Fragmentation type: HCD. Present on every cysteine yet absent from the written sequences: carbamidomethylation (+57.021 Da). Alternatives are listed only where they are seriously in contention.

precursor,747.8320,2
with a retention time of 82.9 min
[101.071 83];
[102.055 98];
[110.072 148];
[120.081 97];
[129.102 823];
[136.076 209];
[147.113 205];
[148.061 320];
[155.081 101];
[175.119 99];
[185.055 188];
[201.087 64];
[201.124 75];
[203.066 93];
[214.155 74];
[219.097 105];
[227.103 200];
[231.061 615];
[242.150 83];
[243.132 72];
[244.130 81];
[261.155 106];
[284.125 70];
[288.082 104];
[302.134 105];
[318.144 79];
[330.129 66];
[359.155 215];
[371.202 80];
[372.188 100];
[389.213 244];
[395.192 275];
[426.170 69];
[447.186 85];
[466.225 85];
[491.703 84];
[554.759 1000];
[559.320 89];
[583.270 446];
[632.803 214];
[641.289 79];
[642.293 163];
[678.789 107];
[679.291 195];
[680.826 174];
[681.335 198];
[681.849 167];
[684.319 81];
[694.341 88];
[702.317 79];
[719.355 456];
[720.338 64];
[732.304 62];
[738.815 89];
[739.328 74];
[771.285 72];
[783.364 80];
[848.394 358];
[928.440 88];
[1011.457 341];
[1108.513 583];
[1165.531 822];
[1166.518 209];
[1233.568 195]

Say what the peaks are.
ion	m/z
y1 +K	147.11
y2 +N	261.16
y3 +Q	389.21
y5 +GI	559.32
y6 +C	719.36
y7 +E	848.39
y8 +Y	1011.46
y9 +P	1108.51
y9++	554.76
y10 +G	1165.53
y10++	583.27
y11++ +V	632.80
b2 +N[Deamidated]D	231.06
b3 +V	330.13
y1-H2O	129.10
y2-NH3	244.13
y3-H2O	371.20
y3-NH3	372.19
a2	203.07
a3	302.13
internal GP	155.08
internal IQ-CO	214.16
internal IQ	242.15
internal GPY	318.14
internal GPYE	447.19
imm(Q)	101.07
imm(E)	102.06
imm(Y)	136.08

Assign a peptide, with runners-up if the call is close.
  N[Deamidated]DVGPYECGIQNK | very high

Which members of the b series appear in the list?
b2 and b3.